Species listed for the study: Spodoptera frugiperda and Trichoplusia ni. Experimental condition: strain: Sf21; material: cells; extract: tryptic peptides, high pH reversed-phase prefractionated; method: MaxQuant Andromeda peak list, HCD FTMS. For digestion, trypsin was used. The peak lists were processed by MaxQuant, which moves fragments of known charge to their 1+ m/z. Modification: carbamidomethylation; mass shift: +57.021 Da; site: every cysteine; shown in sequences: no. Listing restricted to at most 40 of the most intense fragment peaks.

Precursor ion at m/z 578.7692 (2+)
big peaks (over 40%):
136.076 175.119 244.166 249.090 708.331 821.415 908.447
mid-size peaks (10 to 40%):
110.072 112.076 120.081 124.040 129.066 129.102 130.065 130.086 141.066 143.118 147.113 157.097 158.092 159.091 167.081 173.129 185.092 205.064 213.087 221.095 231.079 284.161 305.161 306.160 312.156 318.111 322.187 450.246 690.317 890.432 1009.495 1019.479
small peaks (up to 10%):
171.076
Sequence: M[Oxidation]TSLEEQFR
Probability correct: 0.99
Calculated mass: 1155.5230 Da
Share of listed intensity explained: 56%
Bonds covered: 7 of 8
Residues whose order the peaks leave open: none
Annotation: y1 (175.12) | y2 (322.19) | y3 (450.25) | y5 (708.33) | y6 (821.42) | y7 (908.45) | y8 (1009.50) | b2 (249.09) | y1-NH3 (158.09) | y2-NH3 (305.16) | y5-H2O (690.32) | y7-H2O (890.43) | b2-CH4SO (185.09) | b2-H2O (231.08) | b3-H2O (318.11) | a2 (221.10) | immonium F (120.08)